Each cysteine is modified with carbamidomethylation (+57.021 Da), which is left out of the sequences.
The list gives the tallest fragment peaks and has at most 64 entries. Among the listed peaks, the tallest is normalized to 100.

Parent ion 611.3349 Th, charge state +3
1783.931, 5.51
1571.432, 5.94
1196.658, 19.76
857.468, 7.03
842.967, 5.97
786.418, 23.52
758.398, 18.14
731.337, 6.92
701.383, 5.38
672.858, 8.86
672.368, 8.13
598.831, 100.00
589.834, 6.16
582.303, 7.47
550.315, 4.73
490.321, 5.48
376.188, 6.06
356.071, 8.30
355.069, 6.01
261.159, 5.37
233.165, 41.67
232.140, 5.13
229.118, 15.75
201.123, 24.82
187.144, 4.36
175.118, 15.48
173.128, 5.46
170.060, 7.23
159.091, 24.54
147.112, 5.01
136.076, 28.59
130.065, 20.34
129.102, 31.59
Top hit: FLDLFPK(gg)VTCRPPK (99%)
Chemical formula: C85H134N22O21S; Calculated monoisotopic mass: 1830.9815 Da; Precursor error: +0.8 ppm; Explained intensity: 67%; Bonds covered: 9 of 13; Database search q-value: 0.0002; Order not shown by the fragments: T9-P13
Ions assigned: y(1)-H2O (129.10), y(1) (147.11), VT-CO internal (173.13), VT internal (201.12), LD internal (229.12), a(2) (233.17), b(2) (261.16), b(3) (376.19), y(8)^2 (550.32), y(9)-H2O^2 (589.83), y(9)^2 (598.83), y(10)^2 (672.37), y(6) (758.40), y(12)^2 (786.42), y(13)^2 (842.97), y(7) (857.47), y(9) (1196.66)

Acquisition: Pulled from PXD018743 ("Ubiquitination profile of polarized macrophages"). The analysed material came from Mus musculus. The sample: material: macrophages; treatment: lipopolysaccharide; extract: K-ε-GG ubiquitin remnant peptide enrichment. Digest: trypsin. Which instrument and fragmentation? Q Exactive and HCD.